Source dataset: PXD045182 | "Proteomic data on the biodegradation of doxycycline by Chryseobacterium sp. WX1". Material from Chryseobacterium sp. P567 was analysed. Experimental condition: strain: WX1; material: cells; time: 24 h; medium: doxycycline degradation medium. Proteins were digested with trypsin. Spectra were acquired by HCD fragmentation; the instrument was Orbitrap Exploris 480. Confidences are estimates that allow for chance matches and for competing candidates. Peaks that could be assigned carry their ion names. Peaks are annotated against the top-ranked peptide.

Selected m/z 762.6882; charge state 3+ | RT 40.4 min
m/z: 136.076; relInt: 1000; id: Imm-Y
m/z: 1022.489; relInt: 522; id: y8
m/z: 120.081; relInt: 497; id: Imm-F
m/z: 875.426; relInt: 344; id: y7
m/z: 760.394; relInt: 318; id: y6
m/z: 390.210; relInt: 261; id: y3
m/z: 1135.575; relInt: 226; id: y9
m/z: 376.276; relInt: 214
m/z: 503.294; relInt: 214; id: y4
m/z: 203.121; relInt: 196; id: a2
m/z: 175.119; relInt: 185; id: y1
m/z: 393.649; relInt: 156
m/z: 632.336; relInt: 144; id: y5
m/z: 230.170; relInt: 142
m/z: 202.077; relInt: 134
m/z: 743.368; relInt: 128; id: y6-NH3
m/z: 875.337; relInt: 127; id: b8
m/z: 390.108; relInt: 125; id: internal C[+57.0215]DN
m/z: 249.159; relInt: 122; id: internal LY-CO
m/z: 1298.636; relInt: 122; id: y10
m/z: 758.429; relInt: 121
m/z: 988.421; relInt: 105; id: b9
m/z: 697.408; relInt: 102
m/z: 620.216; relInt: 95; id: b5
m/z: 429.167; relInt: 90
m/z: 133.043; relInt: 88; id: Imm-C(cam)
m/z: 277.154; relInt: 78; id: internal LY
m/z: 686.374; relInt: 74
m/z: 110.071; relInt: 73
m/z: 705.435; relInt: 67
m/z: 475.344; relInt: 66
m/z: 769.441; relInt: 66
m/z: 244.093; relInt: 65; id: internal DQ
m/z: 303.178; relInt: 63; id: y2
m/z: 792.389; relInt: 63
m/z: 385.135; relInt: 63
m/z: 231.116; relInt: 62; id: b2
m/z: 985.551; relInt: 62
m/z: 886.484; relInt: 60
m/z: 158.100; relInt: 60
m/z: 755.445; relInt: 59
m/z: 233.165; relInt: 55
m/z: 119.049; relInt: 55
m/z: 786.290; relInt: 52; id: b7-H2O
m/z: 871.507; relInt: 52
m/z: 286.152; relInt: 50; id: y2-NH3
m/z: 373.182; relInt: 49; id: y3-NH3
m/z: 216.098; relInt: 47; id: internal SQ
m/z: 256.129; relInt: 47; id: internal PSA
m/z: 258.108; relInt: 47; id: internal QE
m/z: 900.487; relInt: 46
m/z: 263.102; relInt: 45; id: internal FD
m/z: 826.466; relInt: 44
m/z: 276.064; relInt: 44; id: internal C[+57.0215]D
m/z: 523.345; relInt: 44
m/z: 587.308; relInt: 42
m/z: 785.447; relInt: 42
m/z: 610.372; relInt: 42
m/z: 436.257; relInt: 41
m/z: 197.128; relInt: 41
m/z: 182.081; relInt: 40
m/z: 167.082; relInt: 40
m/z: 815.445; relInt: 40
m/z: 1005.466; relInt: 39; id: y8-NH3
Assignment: MVC[+57.0215]DNPSALYLFDQELSQR, probability 99%
Mods: carbamidomethylation on C3; Chemical formula: C98H152N26O33S2; Explained intensity: 71%